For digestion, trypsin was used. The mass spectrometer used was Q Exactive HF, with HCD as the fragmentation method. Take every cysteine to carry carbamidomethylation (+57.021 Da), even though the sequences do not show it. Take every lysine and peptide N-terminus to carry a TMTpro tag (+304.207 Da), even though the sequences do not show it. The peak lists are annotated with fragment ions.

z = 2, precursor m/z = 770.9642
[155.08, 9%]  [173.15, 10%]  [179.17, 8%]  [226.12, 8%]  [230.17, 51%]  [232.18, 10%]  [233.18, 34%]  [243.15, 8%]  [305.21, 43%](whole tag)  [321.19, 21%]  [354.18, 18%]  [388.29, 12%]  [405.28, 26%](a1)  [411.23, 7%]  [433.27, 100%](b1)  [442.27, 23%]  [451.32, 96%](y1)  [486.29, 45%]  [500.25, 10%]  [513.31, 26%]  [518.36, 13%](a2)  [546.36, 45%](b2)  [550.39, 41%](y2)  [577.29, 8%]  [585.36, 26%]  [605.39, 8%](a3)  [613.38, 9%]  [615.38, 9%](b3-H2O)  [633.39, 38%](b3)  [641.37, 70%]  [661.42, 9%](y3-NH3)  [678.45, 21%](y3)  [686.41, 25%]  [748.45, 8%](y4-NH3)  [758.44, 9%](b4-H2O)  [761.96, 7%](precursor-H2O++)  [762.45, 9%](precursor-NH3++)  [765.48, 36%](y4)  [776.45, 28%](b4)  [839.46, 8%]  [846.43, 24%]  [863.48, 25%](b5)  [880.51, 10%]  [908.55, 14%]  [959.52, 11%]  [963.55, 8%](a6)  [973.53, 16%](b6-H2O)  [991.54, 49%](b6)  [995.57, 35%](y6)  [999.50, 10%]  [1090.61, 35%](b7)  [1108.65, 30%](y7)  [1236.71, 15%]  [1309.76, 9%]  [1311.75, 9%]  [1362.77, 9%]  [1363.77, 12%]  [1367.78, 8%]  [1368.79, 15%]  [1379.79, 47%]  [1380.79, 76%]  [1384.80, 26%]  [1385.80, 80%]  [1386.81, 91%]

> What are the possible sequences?
QLSE[Methyl]SQVK (90%)

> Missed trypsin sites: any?
Missed cleavages: none.